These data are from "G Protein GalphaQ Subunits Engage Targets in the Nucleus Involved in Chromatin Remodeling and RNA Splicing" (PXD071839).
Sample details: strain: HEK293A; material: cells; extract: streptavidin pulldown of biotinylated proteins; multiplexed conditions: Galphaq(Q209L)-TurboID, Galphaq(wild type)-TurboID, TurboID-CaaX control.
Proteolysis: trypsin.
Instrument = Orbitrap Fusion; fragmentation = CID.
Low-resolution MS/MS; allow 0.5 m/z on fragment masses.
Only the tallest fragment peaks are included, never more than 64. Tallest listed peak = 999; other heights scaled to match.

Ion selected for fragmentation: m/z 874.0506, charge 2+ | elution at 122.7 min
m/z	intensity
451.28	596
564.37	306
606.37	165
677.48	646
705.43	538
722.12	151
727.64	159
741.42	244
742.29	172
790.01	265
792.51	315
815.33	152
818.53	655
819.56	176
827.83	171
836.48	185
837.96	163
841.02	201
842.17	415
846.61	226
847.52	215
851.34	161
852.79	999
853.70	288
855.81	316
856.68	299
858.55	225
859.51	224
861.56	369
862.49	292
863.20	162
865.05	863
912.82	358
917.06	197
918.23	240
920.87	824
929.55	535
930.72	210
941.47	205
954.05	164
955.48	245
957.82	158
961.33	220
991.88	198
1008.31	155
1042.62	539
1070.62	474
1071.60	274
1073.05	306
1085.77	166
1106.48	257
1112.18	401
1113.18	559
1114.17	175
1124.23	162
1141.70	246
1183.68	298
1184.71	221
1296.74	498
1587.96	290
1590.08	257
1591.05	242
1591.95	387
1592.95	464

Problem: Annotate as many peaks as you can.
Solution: 451.28 is y1, 564.37 is y2, 606.37 is b3, 677.48 is y3, 705.43 is b4, 792.51 is y4, 818.53 is b5, 819.56 is b5 M+1, 865.05 is precursor-H2O 2+, 929.55 is y5, 930.72 is y5 M+1, 955.48 is b6, 1042.62 is y6, 1070.62 is b7, 1071.60 is b7 M+1, 1141.70 is y7, 1183.68 is b8, 1184.71 is b8 M+1, 1296.74 is b9

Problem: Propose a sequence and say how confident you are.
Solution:
1. (tmtpro)-STLVLHDLLK(tmtpro) (99%)

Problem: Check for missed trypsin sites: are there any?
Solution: None.

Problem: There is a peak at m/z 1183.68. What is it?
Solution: The ion at m/z 1183.68 is b8, corresponding to the first 8 residues (STLVLHDL), charge 1+.

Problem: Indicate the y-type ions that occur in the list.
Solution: y1, y2, y3, y4, y5, y6 and y7.

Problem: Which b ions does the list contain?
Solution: b3, b4, b5, b6, b7, b8 and b9.